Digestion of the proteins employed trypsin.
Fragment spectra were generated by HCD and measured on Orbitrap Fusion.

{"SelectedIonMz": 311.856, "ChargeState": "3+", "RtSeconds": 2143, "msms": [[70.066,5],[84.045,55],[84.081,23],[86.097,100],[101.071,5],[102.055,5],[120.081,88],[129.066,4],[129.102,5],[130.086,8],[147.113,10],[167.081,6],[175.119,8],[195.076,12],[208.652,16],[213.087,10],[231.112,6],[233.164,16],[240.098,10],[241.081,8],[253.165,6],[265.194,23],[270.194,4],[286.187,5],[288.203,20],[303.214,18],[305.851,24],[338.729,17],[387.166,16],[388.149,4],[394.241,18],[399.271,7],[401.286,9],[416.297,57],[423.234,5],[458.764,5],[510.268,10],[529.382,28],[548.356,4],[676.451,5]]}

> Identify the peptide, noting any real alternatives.
QEFLLRK 0.99

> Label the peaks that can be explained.
y1 at 147.113, y2 at 303.214, y3 at 416.297, y3^2 at 208.652, y4 at 529.382, y4^2 at 265.194, y5 at 676.451, y5^2 at 338.729, y1-18 at 129.102, y1-17 at 130.086, y2-17 at 286.187, y3-17 at 399.271, y6-18^2 at 394.241, b2-18 at 240.098, b2-17 at 241.081, b3-18 at 387.166, b3-17 at 388.149, a1 at 101.071, parent-18^3 at 305.851, internal-LR at 270.194, imm(E-18) at 84.045, imm(K-17) at 84.081, imm(L/I) at 86.097, imm(E) at 102.055, imm(F) at 120.081

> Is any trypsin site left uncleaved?
Missed cleavage count: 1; located after R6.